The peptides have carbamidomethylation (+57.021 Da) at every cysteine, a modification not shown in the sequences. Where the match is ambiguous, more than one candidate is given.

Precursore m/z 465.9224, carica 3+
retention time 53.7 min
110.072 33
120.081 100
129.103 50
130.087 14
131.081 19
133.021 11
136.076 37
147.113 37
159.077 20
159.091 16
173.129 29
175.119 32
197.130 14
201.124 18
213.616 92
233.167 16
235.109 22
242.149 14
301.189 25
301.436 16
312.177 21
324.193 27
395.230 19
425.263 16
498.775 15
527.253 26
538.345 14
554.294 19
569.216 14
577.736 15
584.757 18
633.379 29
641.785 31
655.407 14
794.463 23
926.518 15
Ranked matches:
- ASLQAMQQLIHR (confidence 99%)
Modified residues: none; Calculated monoisotopic mass: 1394.7453 Da; Intensity explained: 23%; Cleavages seen: 7 of 11; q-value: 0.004; From protein: Nuclear pore complex protein Nup155 (nup155, Q7ZW07); Residues: 776-787; Organism: Danio rerio
Marked peaks: immonium H (110.072); a2 (131.081); b2 (159.077); y1 (175.119); y2 (312.177); y3 (425.263); y8^2 (498.775); y4 (538.345); y9-17^2 (554.294); y6 (794.463)

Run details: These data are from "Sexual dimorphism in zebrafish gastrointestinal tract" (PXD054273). Biological source: Danio rerio. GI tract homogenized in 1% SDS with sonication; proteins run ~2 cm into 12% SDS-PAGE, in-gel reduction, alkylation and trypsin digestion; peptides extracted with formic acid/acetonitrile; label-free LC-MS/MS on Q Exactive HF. The sample: material: gastrointestinal tract. The proteins had been digested by trypsin. Which instrument and fragmentation? Q Exactive HF and HCD.